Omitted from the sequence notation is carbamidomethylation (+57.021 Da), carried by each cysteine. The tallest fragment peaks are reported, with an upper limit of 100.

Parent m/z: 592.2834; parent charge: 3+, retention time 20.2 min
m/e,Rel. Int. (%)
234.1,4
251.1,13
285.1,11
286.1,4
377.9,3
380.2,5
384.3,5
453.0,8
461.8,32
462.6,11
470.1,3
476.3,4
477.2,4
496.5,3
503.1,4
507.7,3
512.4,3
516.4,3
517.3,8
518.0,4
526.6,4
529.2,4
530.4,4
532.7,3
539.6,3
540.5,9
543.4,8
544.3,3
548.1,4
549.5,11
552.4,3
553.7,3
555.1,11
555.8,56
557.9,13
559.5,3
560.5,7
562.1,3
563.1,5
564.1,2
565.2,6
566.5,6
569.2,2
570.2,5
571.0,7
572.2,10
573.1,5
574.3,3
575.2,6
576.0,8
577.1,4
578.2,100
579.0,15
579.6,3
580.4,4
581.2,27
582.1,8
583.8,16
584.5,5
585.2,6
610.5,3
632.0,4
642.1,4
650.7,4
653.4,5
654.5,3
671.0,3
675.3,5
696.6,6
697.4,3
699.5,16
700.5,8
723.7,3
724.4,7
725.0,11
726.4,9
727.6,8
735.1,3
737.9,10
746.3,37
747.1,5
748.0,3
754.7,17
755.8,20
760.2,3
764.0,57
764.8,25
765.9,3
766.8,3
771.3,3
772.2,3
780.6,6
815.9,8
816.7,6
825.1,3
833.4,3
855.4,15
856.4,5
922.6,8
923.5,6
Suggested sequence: unidentified
Neutral mass: 1773.828 Da

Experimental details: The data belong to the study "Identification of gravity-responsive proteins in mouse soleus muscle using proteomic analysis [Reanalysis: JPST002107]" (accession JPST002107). Organism: Mus musculus. The peptides come from proteins digested with trypsin. The instrument was LTQ Orbitrap Elite, and the fragmentation method was CID. The fragment scans are low resolution (about ±0.5 m/z).